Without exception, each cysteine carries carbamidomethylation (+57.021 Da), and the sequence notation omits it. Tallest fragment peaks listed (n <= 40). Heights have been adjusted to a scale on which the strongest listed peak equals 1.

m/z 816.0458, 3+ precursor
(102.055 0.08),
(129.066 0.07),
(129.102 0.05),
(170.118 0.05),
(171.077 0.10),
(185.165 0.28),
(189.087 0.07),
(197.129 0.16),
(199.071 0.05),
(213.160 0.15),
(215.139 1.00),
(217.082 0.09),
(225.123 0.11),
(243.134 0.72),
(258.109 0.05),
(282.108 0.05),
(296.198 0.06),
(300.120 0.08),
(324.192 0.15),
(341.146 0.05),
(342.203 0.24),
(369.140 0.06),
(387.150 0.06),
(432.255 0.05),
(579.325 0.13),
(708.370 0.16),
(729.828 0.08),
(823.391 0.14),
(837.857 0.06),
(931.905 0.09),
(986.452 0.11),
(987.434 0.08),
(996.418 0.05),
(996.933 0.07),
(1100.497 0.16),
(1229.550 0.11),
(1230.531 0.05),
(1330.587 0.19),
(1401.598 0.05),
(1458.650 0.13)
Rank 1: EIVIESTSEGATENYDEFREK [high]
Modified residues: none
Theoretical neutral mass: 2445.1183 Da
Precursor mass error: -1.1 ppm
Matched intensity: 87%
Bond coverage: 14 of 20
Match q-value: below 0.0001
From protein: Cofilin (NCU01587, V5IPJ8)
Location: 37-57
What each peak is:
102.055 a(1)
129.066 internal GA
129.102 y(1)-H2O
171.077 internal ST-H2O
185.165 internal IV-CO
189.087 internal ST
199.071 internal ES-H2O
213.160 internal IV
215.139 a(2)
217.082 internal ES
225.123 b(2)-H2O
243.134 b(2)
258.109 internal EGA
324.192 b(3)-H2O
342.203 b(3)
432.255 y(3)
579.325 y(4)
708.370 y(5)
729.828 y(12)++
823.391 y(6)
837.857 y(14)++
931.905 y(16)++
986.452 y(7)
987.434 y(17)-H2O++
996.418 y(17)++
1100.497 y(8)
1229.550 y(9)
1330.587 y(10)
1458.650 y(12)

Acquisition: This sample is of Neurospora crassa origin. Sample conditions: strain: FGSC 2489; genotype: wild type; medium: Vogel's salts, pre-grown on 2% sucrose; treatment: D-galacturonic acid + L-rhamnose; dose: 1 mM each; time: 2 minute. Proteins were digested with trypsin. The instrument was Q Exactive.